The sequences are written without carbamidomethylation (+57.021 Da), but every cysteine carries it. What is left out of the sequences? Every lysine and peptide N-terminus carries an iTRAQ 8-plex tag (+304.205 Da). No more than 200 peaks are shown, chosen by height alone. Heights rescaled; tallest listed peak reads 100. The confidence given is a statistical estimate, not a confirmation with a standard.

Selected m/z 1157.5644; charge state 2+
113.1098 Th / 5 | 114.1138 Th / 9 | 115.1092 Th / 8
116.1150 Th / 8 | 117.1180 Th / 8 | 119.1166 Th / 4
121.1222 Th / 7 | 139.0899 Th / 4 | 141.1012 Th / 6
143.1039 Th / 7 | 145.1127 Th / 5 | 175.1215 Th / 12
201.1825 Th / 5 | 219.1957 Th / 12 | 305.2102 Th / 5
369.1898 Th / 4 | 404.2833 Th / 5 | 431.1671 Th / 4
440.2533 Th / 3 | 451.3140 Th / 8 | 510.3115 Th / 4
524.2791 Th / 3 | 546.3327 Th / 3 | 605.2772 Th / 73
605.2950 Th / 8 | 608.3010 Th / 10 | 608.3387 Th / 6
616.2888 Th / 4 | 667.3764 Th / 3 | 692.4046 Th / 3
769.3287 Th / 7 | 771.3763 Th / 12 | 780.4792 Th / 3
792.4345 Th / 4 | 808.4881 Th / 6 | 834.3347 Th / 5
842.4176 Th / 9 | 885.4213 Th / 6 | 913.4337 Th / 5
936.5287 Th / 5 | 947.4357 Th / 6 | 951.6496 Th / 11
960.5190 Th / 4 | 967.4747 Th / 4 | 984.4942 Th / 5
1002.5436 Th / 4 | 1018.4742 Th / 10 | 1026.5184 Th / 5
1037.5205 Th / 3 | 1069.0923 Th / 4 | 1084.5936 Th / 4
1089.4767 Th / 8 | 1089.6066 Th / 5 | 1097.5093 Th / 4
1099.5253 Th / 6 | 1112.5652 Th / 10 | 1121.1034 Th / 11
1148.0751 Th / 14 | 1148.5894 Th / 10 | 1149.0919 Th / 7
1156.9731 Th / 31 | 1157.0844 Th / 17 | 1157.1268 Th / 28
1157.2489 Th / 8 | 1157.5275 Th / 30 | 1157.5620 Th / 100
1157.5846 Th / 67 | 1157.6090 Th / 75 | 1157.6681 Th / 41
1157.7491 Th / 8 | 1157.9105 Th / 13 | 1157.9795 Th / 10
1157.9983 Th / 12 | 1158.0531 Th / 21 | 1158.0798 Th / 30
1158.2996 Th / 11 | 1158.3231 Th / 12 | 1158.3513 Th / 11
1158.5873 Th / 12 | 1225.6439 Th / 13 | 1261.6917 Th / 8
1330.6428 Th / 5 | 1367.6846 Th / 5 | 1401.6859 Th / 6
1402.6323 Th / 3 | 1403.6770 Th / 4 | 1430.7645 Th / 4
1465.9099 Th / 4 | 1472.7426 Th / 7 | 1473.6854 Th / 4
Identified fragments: 175.1215: y1 +R; 605.2772: y5; 834.3347: y7 +ND; 947.4357: y8 +L; 1018.4742: y9 +A; 1089.4767: y10 +A; 1330.6428: y12 +QL; 1401.6859: y13 +A; 1472.7426: y14 +A; 608.3010: b3 +TSD; 771.3763: b4 +Y; 842.4176: b5 +A; 913.4337: b6 +A; 984.4942: b7 +A; 1112.5652: b8 +Q; 1225.6439: b9 +L; 1367.6846: b11 +AA; 1157.5620: p²⁺; 305.2102: cleaved tag; 113.1098: reporter ion; 114.1138: reporter ion; 115.1092: reporter ion; 116.1150: reporter ion; 117.1180: reporter ion; 119.1166: reporter ion; 121.1222: reporter ion
Ranked matches:
#1 TSDYAAAQLAALNDPSMDR (prob. 99%)
PTMs: only the fixed ones
Calculated monoisotopic mass: 2313.1214 Da
Error: -3.1 ppm
Backbone bonds with an ion: 12 of 18
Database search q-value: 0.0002
Precursor neutral mass: 2313.114 Da

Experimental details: Sample source (organism): Arachis hypogaea. Experimental condition: run type: fraction series; material: shell; extract: high-pH reversed-phase peptide fraction; itraq channels: mixed treatment conditions. Cleavage enzyme: trypsin. Instrument for these spectra: TripleTOF 5600.